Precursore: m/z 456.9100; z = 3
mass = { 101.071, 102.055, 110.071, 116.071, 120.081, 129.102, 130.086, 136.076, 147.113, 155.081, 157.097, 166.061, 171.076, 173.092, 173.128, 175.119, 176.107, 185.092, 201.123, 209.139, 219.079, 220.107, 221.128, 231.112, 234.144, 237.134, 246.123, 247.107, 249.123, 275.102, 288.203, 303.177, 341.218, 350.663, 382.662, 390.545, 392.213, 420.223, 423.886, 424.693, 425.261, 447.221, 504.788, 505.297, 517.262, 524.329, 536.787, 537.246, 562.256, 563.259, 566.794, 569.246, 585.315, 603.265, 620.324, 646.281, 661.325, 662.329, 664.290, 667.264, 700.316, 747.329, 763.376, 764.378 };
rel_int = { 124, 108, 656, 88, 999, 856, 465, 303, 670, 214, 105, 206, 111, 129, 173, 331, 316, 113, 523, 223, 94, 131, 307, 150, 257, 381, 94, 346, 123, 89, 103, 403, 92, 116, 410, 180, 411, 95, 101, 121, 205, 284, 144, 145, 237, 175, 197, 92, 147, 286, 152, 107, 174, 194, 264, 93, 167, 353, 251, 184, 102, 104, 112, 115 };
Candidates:
- VHVGGEEHVHLR (99%)
Molecular formula: C59H93N21O17
Precursor mass error: +1.7 ppm
Share of listed intensity explained: 18%
Backbone bonds with an ion: 7 of 11
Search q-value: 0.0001
From protein: Cystatin-B (LOC115570104, A0A671WCN9)
Taxon: Sparus aurata
What each peak is: 175.119 = y1+ | 288.203 = y2+ | 425.261 = y3+ | 524.329 = y4+ | 517.262 = y9++ | 566.794 = y10++ | 423.886 = y11+++ | 237.134 = b2+ | 209.139 = a2+ | 102.055 = imm(E) | 110.071 = imm(H)

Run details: Source organism: Sparus aurata. Sample details: material: liver; trial: overcrowding; time: 54 days. Proteins were proteolysed with trypsin. Measured on Q Exactive.